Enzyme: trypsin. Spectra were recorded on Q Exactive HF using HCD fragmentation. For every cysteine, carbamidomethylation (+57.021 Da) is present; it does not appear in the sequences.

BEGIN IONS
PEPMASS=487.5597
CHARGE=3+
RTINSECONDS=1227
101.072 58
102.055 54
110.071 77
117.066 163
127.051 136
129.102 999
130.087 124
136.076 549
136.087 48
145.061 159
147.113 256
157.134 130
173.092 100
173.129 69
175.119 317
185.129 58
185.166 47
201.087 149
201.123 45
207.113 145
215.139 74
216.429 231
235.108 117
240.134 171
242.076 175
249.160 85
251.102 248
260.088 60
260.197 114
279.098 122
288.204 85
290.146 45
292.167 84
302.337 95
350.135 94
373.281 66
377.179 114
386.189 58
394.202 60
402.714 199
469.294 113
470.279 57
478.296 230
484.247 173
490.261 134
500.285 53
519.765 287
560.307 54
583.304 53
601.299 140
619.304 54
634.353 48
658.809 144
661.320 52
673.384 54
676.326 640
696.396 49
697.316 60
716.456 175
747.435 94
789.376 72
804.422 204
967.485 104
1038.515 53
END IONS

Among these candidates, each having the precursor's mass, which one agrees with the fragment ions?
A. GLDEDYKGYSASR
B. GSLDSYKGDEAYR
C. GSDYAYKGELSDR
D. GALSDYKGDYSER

The answer is C. Matched b and y ion counts: 1 for A, 3 for B, 16 for C and 1 for D.

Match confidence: very strong, 99%
Identified fragments: 102.055 Imm-E; 117.066 a2; 127.051 b2-H2O; 136.076 Imm-Y; 145.061 b2; 173.129 LS-CO internal; 175.119 y1; 201.123 LS internal; 207.113 YA-CO internal; 235.108 YA internal; 242.076 b3-H2O; 251.102 DY-CO internal; 260.088 b3; 279.098 DY internal; 290.146 y2; 292.167 YK internal; 350.135 DYA internal; 377.179 y3; 394.202 y7-NH3²⁺; 402.714 y7²⁺; 484.247 y8²⁺; 490.261 y4; 519.765 y9²⁺; 601.299 y10²⁺; 619.304 y5; 658.809 y11²⁺; 676.326 y6; 804.422 y7; 967.485 y8; 1038.515 y9